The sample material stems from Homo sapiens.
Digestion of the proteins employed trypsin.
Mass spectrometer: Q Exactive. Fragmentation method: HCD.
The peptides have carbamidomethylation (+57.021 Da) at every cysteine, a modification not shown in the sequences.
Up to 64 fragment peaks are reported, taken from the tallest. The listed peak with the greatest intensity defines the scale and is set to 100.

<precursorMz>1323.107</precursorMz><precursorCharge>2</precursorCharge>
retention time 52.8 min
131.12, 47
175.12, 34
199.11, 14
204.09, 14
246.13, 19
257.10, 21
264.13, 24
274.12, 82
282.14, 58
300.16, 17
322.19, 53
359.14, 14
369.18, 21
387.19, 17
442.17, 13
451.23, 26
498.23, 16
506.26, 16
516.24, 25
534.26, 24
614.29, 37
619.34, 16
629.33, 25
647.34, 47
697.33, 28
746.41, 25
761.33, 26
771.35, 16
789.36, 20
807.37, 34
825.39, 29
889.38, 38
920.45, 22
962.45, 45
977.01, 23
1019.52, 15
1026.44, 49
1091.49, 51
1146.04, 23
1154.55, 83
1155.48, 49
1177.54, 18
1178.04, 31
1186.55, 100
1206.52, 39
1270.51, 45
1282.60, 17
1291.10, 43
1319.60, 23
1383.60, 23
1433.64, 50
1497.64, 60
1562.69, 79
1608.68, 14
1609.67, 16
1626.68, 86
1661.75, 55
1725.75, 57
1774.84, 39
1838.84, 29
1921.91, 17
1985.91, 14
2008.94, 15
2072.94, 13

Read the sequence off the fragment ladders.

Given a precursor m/z of 1323.107 and a charge of 2+, the neutral mass equals 2644.199 Da.

Stepping through the y ions from the C-terminus, beginning from water plus a proton (19.018):
y1 175.12: +156.10 = R
y2 322.19: +147.07 = F
y3 451.23: +129.04 = E
y4 614.29: +163.06 = Y
y5 761.33: +147.04 = M(+15.99)
y6 889.38: +128.05 = Q
y7 1026.44: +137.06 = H
y8 1155.48: +129.04 = E
y9 1270.51: +115.03 = D
y10 1383.60: +113.09 = L/I
y11 1497.64: +114.04 = N
y12 1626.68: +129.04 = E
y13 1725.75: +99.07 = V
y14 1838.84: +113.09 = L/I
y15 1985.91: +147.07 = F
y16 2072.94: +87.03 = S
MH+ exceeds the last y ion by 572.27, corresponding to an unassigned stretch

b ladder, read from the N-terminal end, beginning with a proton (1.007):
b2 274.12: +273.11 = a gap that could be C(+57.02) + L/I, or S + W
b 807.37: +533.25 = an unassigned stretch
b 920.45: +113.08 = L/I
b 1019.52: +99.07 = V

Across the two ladders, b 274.12 to the complement of y 2072.94: 299.15 = a gap that could be L/I + W

These steps get as far as (273.11 Da)(299.15 Da)SFLVENLDEHQM[Oxidation]YEFR, leaving the gaps open. Leu and Ile weigh the same, so both are written L.

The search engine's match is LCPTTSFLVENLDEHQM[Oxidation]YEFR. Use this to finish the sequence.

273.11: LC[Carbamidomethyl], 273.115 by calculation
299.15: PTT, 299.148 by calculation
Calculated mass 2644.194 Da; observed 2644.199 Da.

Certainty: very high
Identified fragments:
| m/z | ion |
|---|---|
| 1186.55 | y19++ |
| 1626.68 | y12 |
| 1154.55 | y19-CH4SO++ |
| 274.12 | b2 |
| 1562.69 | y12-CH4SO |
| 1497.64 | y11 |
| 282.14 | int(PTT-H2O) |
| 1725.75 | y13 |
| 1661.75 | y13-CH4SO |
| 322.19 | y2 |
| 1091.49 | y8-CH4SO |
| 1433.64 | y11-CH4SO |
| 1026.44 | y7 |
| 1155.48 | y8 |
| 647.34 | int(PTTSFL) |
| 1270.51 | y9 |
| 962.45 | y7-CH4SO |
| 1291.10 | precursor-CH4SO++ |
| 1206.52 | y9-CH4SO |
| 1774.84 | y14-CH4SO |
| 889.38 | y6 |
| 614.29 | y4 |
| 175.12 | y1 |
| 807.37 | b7 |
| 1178.04 | y19-NH3++ |
| 1838.84 | y14 |
| 825.39 | y6-CH4SO |
| 697.33 | y5-CH4SO |
| 761.33 | y5 |
| 451.23 | y3 |
| 534.26 | int(PTTSF) |
| 1383.60 | y10 |
| 1319.60 | y10-CH4SO |
| 920.45 | b8 |
| 789.36 | b7-H2O |
| 246.13 | a2 |
| 1177.54 | y19-H2O++ |
| 300.16 | int(PTT) |
| 387.19 | int(PTTS) |
| 1921.91 | y15-CH4SO |
| 1609.67 | y12-H2O isotope |
| 1019.52 | b9 |
| 2008.94 | y16-CH4SO |
| 199.11 | int(PT) |
| 1985.91 | y15 |
| 1608.68 | y12-H2O |
| 359.14 | int(CPT) |
| 2072.94 | y16 |